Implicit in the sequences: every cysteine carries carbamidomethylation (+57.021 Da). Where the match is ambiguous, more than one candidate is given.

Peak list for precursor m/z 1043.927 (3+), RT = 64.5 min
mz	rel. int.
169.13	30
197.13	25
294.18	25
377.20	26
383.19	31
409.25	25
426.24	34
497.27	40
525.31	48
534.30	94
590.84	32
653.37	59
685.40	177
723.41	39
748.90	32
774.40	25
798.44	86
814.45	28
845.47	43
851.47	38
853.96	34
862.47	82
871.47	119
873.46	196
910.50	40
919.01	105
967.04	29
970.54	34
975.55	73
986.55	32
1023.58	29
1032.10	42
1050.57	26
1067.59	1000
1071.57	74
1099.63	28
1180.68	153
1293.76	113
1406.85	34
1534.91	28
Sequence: GYRPGATAVPTPLTNVQILLPVGEPVTNVR
Assignment confidence: 90%
Chemical formula: C141H233N39O41
Monoisotopic mass: 3128.7346 Da
Protein: F-BAR domain only protein 1 (FCHO1, O14526)
Location: 773-802
Taxon: Homo sapiens
Order taken from the database: G1-R3, P4-A8, P10-T11, P12-N15, P25-R30
Peaks accounted for: 685.40 is y6, 814.45 is y7, 871.47 is y8, 970.54 is y9, 1067.59 is y10, 534.30 is y10^2, 1180.68 is y11, 590.84 is y11^2, 1293.76 is y12, 1406.85 is y13, 1534.91 is y14, 377.20 is b3, 774.40 is b8, 873.46 is b9, 1071.57 is b11, 748.90 is b15^2, 798.44 is b16^2, 862.47 is b17^2, 919.01 is b18^2, 975.55 is b19^2, 1032.10 is b20^2, 1050.57 is y10-NH3, 853.96 is b17-NH3^2, 910.50 is b18-NH3^2, 967.04 is b19-NH3^2, 1023.58 is b20-NH3^2, 845.47 is a9, 169.13 is int(VP-CO), 197.13 is int(VP), 383.19 is int(PVGE), 409.25 is int(PTPL), 426.24 is int(PLTN), 525.31 is int(PLTNV), 653.37 is int(PLTNVQ)

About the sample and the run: Species sampled: Homo sapiens. Fragmented using HCD.